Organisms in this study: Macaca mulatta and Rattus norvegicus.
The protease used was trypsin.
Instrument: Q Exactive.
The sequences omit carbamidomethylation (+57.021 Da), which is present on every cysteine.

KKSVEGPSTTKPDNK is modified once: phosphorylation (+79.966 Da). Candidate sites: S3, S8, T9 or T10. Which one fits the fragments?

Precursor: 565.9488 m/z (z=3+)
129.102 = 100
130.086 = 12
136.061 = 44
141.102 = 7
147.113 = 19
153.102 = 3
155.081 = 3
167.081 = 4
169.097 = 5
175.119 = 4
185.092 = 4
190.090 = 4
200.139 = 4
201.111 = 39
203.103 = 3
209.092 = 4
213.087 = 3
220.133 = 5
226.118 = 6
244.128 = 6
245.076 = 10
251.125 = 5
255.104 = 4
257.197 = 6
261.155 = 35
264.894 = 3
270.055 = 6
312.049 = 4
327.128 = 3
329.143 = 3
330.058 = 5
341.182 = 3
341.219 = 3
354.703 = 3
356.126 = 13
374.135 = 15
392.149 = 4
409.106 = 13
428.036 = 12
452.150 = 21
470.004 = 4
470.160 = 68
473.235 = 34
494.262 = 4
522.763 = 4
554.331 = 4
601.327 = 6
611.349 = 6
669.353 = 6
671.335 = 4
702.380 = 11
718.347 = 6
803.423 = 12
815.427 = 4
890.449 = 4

The ions y9^2 at 494.262, y10^2 at 522.763 and y8 at 890.449 fit S3 and not S8. Ion evidence (y9^2 at 494.262, y7 at 803.423 and y8 at 890.449) fits S3, not T9. y6 at 702.380, y7 at 803.423 and y8 at 890.449 will fit S3 but will not fit T10. The peptide is KKS(ph)VEGPSTTKPDNK, with the modification on S3.

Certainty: 99%
Explained peaks: 129.102 [b2^2], 130.086 [y1-NH3], 147.113 [y1], 155.081 [internal-GP], 167.081 [internal-PS-H2O], 185.092 [internal-PS], 203.103 [internal-TT], 213.087 [internal-PD], 244.128 [y2-NH3], 257.197 [b2], 261.155 [y2], 327.128 [internal-PDN], 341.182 [internal-KPD], 354.703 [b7-H3PO4^2], 473.235 [y4], 494.262 [y9^2], 522.763 [y10^2], 554.331 [b5-H3PO4], 601.327 [y5], 611.349 [b6-H3PO4], 669.353 [b13-H3PO4^2], 671.335 [y13-H3PO4^2], 702.380 [y6], 718.347 [b13^2], 803.423 [y7], 890.449 [y8]